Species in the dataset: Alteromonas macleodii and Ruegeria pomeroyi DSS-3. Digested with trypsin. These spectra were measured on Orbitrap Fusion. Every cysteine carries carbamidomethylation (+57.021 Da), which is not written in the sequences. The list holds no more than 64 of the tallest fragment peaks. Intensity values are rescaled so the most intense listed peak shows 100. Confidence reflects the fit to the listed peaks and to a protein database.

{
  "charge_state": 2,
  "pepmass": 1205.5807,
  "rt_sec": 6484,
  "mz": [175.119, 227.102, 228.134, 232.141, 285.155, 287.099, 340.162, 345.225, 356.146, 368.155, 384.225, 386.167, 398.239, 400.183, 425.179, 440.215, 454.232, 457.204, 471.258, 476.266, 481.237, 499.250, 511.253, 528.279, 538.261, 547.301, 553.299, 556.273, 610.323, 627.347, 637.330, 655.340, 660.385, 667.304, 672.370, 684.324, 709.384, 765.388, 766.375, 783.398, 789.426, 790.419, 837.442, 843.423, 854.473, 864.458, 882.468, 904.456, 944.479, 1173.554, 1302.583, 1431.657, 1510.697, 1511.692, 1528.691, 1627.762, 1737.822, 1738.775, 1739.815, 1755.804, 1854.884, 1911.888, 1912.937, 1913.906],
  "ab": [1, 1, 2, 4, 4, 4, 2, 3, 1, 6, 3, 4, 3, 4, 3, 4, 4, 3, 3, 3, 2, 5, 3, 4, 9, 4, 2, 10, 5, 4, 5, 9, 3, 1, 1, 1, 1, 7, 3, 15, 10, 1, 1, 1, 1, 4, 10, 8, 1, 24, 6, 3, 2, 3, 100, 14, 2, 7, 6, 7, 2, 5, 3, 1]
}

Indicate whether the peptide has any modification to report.
No modifications to list.

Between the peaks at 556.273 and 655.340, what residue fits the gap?
Spacing 99.067 -> valine (V), residue mass 99.068.

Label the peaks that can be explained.
y1 +R 175.119, y2 +G 232.141, y3 +L 345.225, y4 +M 476.266, y5 +A 547.301, y6 +I 660.385, y7 +E 789.426, y8 +D 904.456, y11 +PGD 1173.554, y12 +E 1302.583, y14 +PE 1528.691, y15 +V 1627.762, y16 +Q 1755.804, y17 +V 1854.884, y18 +G 1911.888, b5 386.167, b6 +L 499.250, b7 +G 556.273, b8 +V 655.340, b9 +Q 783.398, b10 +V 882.468, y14-H2O 1510.697, y16-H2O 1737.822, y16-NH3 1738.775, b5-H2O 368.155, b6-H2O 481.237, b7-H2O 538.261, b8-H2O 637.330, b9-H2O 765.388, b9-NH3 766.375, b10-H2O 864.458, a6 471.258, a7 528.279, a8 627.347, a10 854.473, int. PE 227.102, int. VQ 228.134, int. GVQ 285.155, int. GGGD 287.099, int. PEE 356.146, int. GVQV 384.225, int. LGVQ 398.239, int. QVPE 454.232, y14-H2O iso1 1511.692

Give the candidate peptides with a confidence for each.
1. VGGGDLGVQVPEEPGDDEIAMLGR - 0.99

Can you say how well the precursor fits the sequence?
Calculated m/z: 1205.5814; error: -0.6 ppm.